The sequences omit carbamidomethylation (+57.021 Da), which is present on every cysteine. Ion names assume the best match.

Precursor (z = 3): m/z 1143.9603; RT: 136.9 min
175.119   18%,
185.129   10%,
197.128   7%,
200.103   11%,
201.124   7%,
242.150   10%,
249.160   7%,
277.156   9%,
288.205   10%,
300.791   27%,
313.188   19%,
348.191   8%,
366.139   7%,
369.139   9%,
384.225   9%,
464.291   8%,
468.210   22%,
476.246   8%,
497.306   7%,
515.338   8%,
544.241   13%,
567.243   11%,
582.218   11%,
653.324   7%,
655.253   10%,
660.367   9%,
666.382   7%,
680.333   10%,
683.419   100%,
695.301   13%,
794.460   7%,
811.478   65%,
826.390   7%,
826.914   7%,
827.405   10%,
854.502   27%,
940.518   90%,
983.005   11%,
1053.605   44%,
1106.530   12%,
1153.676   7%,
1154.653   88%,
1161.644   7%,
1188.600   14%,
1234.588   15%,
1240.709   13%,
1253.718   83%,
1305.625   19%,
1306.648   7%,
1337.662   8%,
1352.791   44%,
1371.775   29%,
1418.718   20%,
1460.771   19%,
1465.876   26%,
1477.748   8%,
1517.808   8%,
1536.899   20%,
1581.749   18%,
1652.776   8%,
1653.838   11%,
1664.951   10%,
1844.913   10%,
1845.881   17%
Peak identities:
175.119,y1 +R
288.205,y2 +L
515.338,y4 +NL
683.419,y6 +PA
811.478,y7 +Q
940.518,y8 +E
1053.605,y9 +L
1154.653,y10 +T
1253.718,y11 +V
1352.791,y12 +V
1465.876,y13 +L
1536.899,y14 +A
1664.951,y15 +Q
277.156,b2 +YL
1106.530,b9
1234.588,b10 +Q
1305.625,b11 +A
653.324,b11 2+
1418.718,b12 +L
1581.749,b13 +Y
826.914,b14 2+ +A
983.005,b17 2+ +LQA
666.382,y6-NH3
794.460,y7-NH3
1153.676,y21-H2O 2+
249.160,a2
185.129,internal AL
200.103,internal QA
201.124,internal LS
242.150,internal LQ
313.188,internal LQA
348.191,internal ALY
384.225,internal ALQA
Interpretation: YLSDEQKELQALYALQALVVTLEQPANLLR - high
Molecular formula: C155H253N39O48
Monoisotopic mass: 3428.8555 Da
Matched intensity: 69%
Cleavages seen: 20 of 29
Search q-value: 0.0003
Residues whose order the peaks leave open: Y1-L2, S3-L9, P25-A26, N27-L28

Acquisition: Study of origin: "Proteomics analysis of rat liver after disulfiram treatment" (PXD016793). Derived from Rattus norvegicus. Recorded for this sample: strain: Sprague-Dawley; material: liver; treatment: disulfiram; dose: 100 mg/kg body weight; medium: standard diet; time: 12 weeks. enzyme=trypsin. The mass spectrometer used was Q Exactive, with HCD as the fragmentation method.